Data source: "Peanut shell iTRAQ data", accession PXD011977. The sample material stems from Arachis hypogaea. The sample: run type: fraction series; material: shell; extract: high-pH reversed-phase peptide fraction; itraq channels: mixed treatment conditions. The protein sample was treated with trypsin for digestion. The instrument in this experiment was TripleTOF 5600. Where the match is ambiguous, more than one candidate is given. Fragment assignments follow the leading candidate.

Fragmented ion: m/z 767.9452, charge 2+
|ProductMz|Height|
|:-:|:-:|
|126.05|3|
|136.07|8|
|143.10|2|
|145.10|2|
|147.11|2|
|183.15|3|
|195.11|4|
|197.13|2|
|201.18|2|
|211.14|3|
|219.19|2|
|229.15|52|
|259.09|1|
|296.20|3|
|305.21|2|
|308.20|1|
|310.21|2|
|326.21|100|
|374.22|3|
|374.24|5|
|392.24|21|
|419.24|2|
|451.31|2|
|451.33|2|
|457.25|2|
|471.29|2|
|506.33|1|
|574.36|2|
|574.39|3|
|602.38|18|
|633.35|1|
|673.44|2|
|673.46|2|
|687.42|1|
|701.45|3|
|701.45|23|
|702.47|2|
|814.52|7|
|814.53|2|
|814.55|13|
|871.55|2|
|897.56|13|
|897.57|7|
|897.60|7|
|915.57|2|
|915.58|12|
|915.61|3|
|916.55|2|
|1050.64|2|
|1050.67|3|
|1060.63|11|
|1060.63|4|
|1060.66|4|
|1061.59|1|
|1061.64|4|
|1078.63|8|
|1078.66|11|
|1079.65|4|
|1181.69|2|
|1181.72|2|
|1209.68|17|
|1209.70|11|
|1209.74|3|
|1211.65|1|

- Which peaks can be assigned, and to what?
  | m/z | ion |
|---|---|
| 229.15 | y_2 |
| 326.21 | y_3 |
| 457.25 | y_4 |
| 392.24 | b_1 |
| 602.38 | b_3 |
| 701.45 | b_4 |
| 814.53 | b_5 |
| 915.58 | b_6 |
| 1209.68 | b_8 |
| 211.14 | y_2-H2O |
| 308.20 | y_3-H2O |
| 471.29 | b_2-H2O |
| 897.57 | b_6-H2O |
| 1060.63 | b_7-H2O |
| 574.39 | a_3 |
| 1181.69 | a_8 |
| 195.11 | int PP |
| 310.21 | int PIV |
| 136.07 | imm. Y |
| 305.21 | intact tag |
| 1061.64 | b_7-H2O isotope |

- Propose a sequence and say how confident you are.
  (itraq8)-SPIVITYMPPI
Estimated confidence: secure, 99%

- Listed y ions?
  y2, y3 and y4.

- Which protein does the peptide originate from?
  Subtilisin-like protease SBT1.3 (Ahy_B09g100183, A0A444XX17), residues 775 to 785; number of other genes with the same peptide: 1.